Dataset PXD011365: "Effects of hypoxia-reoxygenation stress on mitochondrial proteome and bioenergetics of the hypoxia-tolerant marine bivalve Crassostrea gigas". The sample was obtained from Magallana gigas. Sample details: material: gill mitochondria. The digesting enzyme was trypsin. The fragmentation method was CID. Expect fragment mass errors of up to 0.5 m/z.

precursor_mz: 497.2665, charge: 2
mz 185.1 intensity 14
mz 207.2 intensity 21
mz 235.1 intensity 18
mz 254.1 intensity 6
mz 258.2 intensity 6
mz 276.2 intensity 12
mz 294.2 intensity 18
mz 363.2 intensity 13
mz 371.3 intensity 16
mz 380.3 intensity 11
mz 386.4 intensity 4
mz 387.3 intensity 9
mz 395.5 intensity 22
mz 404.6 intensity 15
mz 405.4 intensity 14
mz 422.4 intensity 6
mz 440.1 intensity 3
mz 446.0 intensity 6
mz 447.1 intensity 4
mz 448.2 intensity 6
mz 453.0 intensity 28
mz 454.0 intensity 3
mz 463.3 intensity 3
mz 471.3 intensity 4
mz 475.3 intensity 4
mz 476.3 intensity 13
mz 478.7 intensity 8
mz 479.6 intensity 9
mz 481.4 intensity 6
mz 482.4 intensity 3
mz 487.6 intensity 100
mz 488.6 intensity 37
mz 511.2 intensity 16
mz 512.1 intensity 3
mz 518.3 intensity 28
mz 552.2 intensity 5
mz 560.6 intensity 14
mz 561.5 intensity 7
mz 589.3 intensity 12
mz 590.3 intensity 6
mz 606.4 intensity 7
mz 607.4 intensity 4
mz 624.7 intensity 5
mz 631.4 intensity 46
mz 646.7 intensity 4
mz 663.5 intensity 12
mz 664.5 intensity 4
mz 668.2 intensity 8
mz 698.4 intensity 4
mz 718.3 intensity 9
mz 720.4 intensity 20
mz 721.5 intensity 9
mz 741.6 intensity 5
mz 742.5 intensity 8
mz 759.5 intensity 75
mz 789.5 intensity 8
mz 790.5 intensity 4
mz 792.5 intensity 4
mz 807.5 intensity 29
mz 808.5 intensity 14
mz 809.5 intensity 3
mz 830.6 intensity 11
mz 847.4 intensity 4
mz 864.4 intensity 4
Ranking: {"YAQIIEEK": "near certain, 99%"}
PTMs: none
Molecular formula: C45H72N10O15
Calculated monoisotopic mass: 992.5179 Da
Precursor error: +0.6 ppm
Bond coverage: 7 of 7
From protein: Myosin heavy chain, non-muscle (CGI_10008717, K1QXX7)
Location: 646-653
Protein's organism: Magallana gigas
Order not fixed by the main ion series: none
Fragment ions: [(759.5, "y6"), (631.4, "y5"), (518.3, "y4"), (207.2, "a2"), (235.1, "b2"), (476.3, "b4"), (363.2, "b3"), (276.2, "y2"), (589.3, "b5"), (830.6, "y7"), (380.3, "y6 2+"), (718.3, "b6"), (742.5, "y6-NH3"), (590.3, "b5 M+1"), (258.2, "y2-H2O"), (847.4, "b7")]